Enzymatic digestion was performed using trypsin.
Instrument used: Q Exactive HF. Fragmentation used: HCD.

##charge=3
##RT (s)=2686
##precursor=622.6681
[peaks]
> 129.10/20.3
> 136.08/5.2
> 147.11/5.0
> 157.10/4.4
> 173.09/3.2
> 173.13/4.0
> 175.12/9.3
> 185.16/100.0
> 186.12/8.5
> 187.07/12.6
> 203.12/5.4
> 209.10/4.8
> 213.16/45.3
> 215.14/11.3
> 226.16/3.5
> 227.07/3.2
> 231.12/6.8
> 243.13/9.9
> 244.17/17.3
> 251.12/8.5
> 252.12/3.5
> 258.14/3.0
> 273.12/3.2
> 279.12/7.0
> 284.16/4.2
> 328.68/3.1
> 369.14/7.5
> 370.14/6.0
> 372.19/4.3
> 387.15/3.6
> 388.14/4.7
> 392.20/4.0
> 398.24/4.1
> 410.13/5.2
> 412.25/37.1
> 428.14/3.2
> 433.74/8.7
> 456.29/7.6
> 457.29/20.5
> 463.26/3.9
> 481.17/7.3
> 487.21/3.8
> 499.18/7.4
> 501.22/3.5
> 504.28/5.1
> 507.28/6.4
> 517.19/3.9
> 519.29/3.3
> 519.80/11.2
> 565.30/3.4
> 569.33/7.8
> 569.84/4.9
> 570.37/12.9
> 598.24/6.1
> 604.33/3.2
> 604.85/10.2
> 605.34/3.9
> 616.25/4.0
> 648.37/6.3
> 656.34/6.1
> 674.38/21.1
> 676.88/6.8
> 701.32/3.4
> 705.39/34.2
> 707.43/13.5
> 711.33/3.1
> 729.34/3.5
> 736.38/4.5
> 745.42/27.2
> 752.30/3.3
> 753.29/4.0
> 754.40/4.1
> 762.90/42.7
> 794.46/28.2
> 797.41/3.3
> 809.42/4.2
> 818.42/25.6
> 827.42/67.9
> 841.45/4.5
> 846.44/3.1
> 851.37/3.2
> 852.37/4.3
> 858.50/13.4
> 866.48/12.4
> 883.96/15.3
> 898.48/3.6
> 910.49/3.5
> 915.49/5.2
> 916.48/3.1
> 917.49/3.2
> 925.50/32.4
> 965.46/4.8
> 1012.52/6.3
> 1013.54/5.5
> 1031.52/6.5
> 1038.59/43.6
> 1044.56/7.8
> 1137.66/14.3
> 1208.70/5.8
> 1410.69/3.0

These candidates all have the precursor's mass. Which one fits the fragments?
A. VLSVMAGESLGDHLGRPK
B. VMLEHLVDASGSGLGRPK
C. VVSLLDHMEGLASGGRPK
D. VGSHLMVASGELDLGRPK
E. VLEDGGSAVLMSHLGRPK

E fits best. Ion types: b and y; matched: 8 for A, 7 for B, 4 for C, 6 for D and 22 for E.

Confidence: secure, 99%
Assigned peaks:
mz,ion
129.10,y1-H2O
147.11,y1
185.16,a2
213.16,b2
215.14,int. LE-CO
226.16,y2-H2O
243.13,int. LE
244.17,y2
258.14,int. SAV
273.12,int. GGSA
457.29,y4
463.26,y8(2+)
519.80,y9(2+)
569.33,y10(2+)
570.37,y5
604.85,y11(2+)
648.37,y12(2+)
676.88,y13(2+)
705.39,y14(2+)
707.43,y6
711.33,b8-H2O
729.34,b8
762.90,y15(2+)
794.46,y7
818.42,y16-H2O(2+)
827.42,y16(2+)
883.96,y17(2+)
925.50,y8
1038.59,y9
1137.66,y10
1208.70,y11
Looks chimeric with: EAGEIAGLTVER, charge 2, m/z 622.83; its peaks: y1 175.12, b4 387.15, y4 504.28, y6 674.38, y7 745.42, y8 858.50, y10 1044.56